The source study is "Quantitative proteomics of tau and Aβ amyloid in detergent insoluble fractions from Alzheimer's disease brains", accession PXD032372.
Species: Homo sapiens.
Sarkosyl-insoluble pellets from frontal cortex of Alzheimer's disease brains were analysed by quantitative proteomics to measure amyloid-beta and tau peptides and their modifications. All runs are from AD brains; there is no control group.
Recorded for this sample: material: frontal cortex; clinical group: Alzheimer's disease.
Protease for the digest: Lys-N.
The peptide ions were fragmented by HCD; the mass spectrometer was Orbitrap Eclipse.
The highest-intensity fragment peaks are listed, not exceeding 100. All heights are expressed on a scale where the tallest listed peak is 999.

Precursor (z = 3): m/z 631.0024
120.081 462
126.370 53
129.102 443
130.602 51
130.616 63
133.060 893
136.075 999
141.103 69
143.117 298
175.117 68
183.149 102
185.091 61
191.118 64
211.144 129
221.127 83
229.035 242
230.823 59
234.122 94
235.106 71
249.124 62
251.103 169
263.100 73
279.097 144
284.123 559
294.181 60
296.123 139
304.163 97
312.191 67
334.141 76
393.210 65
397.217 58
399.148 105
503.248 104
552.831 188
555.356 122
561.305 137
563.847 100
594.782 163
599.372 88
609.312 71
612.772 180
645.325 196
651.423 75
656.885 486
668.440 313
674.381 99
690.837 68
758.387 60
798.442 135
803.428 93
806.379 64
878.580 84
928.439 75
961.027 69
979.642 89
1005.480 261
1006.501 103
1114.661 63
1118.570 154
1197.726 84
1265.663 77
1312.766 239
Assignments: 120.08 (imm F); 129.10 (b2++); 133.06 (y1+); 136.08 (imm Y); 183.15 (int LP-CO); 211.14 (int LP); 221.13 (int TF-CO); 249.12 (int TF); 279.10 (y2-NH3+); 284.12 (int ADP); 294.18 (int PLT-H2O); 296.12 (y2+); 312.19 (int PLT); 334.14 (int FAD); 399.15 (int DPAD); 555.36 (b5+); 563.85 (b10++); 599.37 (b11++); 645.33 (int PLTFAD); 651.42 (b6-NH3+); 656.89 (b12++); 668.44 (b6+); 798.44 (b15++); 878.58 (b8+); 979.64 (b9+); 1197.73 (b11+); 1312.77 (b12+)
ID: KKQGLLPLTFADPADYN (0.99)
Mass error: -1.8 ppm; Matched intensity: 63%; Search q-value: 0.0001; Source protein: Aconitate hydratase, mitochondrial (ACO2, Q99798); Position in protein: 700-716; Species: Homo sapiens; Measured neutral mass: 1889.985 Da; Stretches of unproven order: Q3-L5, P7-L8, P13-D15